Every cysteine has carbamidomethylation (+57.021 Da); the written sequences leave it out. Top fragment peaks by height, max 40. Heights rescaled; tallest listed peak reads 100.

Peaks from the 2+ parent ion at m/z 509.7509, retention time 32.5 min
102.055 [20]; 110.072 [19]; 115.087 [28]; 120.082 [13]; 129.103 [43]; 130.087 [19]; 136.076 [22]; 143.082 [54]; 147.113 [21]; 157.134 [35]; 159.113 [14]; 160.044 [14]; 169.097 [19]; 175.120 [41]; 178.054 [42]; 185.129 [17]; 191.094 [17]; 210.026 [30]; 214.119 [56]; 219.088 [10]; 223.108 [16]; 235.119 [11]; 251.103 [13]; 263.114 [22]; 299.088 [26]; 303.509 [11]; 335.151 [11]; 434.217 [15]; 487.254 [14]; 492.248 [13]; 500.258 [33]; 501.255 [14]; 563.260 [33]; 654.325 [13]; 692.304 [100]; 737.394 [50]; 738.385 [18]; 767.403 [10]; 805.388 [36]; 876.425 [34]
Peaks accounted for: y1 +R at 175.120, y2 +C at 335.151, y3 +V at 434.217, y4 +E at 563.260, y5 +Q(deam) at 692.304, y6 +I at 805.388, y7 +A at 876.425, b2 +AA at 143.082, b3 +A at 214.119, a2 at 115.087, Imm-E at 102.055
Best candidate: AAAIQ(deam)EVCR
Conf.: confident
Next best: none found
Molecular formula: C41H71N13O15S; Monoisotopic mass: 1017.4913 Da; Precursor mass error: -4.0 ppm; Intensity explained: 42%; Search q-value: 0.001; Measured neutral mass: 1017.487 Da; Order taken from the database: none

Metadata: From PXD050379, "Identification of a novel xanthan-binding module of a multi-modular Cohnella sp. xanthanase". Species of origin: Cohnella sp. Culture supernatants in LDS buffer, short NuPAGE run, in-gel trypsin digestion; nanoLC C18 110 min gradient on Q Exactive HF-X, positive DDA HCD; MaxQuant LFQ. Sample details: strain: 56 VKM B-36720; genome: JAZDQE000000000; material: culture supernatant (secretome); extract: in-gel tryptic digest. Digested with trypsin. Spectra were acquired by HCD fragmentation.